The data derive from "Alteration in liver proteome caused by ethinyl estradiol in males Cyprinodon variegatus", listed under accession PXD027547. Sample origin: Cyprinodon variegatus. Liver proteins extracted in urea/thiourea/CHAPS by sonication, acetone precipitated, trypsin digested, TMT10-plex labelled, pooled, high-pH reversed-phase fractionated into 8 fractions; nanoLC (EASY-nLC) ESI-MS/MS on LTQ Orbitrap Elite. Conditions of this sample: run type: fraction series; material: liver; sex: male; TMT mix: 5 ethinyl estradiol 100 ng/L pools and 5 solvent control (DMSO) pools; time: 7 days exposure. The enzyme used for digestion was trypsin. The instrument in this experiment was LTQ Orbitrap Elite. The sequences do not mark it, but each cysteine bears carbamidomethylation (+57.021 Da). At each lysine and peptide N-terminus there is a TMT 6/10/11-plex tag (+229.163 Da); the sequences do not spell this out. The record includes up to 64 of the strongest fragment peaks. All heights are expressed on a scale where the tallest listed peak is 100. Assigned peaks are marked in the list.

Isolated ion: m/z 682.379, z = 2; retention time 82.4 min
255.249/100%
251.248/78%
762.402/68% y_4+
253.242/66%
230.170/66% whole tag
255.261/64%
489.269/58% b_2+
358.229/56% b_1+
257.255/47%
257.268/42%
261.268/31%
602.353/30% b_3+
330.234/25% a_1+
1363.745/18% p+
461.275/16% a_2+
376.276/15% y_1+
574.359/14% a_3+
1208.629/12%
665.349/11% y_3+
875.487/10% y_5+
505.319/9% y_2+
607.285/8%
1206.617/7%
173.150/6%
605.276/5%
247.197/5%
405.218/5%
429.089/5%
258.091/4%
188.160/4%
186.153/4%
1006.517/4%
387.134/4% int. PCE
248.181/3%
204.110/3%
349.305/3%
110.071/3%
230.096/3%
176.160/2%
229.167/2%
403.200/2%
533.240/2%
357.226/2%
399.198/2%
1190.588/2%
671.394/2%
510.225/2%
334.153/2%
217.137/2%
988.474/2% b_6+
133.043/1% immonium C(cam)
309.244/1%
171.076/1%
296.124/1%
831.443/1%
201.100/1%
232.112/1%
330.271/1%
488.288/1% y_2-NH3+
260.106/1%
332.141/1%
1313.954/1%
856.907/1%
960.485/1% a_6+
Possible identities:
- QMLPCEK (confidence 99%)
Formula: C53[13C]8H104N12[15N]2O16S2; Calculated monoisotopic mass: 1362.7405 Da; Bonds covered: 6 of 6; Source protein: N-acetylneuraminate-9-phosphate synthase (A0A3Q2EFL1); Species: Cyprinodon variegatus; Measured neutral mass: 1362.743 Da